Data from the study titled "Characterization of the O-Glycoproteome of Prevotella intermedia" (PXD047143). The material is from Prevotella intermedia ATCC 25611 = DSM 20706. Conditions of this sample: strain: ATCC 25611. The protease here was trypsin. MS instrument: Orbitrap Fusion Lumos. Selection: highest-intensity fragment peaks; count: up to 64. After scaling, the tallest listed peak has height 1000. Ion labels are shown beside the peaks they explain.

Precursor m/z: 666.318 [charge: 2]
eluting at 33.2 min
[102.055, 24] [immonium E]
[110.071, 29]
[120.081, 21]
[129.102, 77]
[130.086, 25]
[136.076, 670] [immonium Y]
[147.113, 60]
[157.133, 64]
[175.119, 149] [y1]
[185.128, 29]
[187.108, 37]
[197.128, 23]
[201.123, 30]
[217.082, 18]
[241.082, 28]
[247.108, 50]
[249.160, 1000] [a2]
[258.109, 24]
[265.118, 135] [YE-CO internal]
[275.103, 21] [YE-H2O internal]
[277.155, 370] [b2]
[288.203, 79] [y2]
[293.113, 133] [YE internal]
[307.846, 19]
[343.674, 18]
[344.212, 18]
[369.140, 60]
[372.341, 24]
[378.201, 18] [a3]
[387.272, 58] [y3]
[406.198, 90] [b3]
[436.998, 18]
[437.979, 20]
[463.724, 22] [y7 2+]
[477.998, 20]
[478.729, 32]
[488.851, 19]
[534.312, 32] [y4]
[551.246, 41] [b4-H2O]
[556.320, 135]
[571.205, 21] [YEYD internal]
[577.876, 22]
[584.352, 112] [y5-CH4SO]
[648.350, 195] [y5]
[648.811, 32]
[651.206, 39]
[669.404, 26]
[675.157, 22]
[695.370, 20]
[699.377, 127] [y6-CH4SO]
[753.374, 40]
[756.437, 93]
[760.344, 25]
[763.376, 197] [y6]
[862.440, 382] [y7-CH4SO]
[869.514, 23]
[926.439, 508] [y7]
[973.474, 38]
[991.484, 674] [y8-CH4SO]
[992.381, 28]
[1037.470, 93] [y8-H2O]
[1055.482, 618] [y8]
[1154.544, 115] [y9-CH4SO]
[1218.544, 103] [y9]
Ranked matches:
#1 LYEYDNM[Oxidation]VLR (prob. 0.99)
Modifications: oxidation on M7
Formula: C59H90N14O19S
Monoisotopic mass: 1330.6227 Da